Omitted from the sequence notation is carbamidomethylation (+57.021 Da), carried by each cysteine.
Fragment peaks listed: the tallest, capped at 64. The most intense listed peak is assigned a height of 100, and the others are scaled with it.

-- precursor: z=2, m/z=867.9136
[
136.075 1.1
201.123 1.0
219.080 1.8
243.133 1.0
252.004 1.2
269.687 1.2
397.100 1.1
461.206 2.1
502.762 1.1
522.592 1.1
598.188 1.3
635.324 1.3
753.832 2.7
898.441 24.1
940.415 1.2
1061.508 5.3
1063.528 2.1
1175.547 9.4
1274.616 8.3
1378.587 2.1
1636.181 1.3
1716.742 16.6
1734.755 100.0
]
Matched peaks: 136.075 [imm(Y)], 219.080 [b2], 461.206 [b4], 898.441 [y8], 1061.508 [y9], 1175.547 [y10], 1274.616 [y11]
Call: SMLEVNYPMEN[Ammonia-loss]GIVR
Certainty: doubtful, 35%
Runners-up: none

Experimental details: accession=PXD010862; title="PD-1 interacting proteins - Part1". Derived from Mus musculus. Sample conditions: material: CD4+ effector T cells; extract: Strep-Tactin affinity purification of PD-1 complexes. Protein digestion was performed with trypsin. MS used: Orbitrap Fusion Lumos. Multiply charged fragments may be listed at their singly charged m/z, since the data were charge-deconvoluted.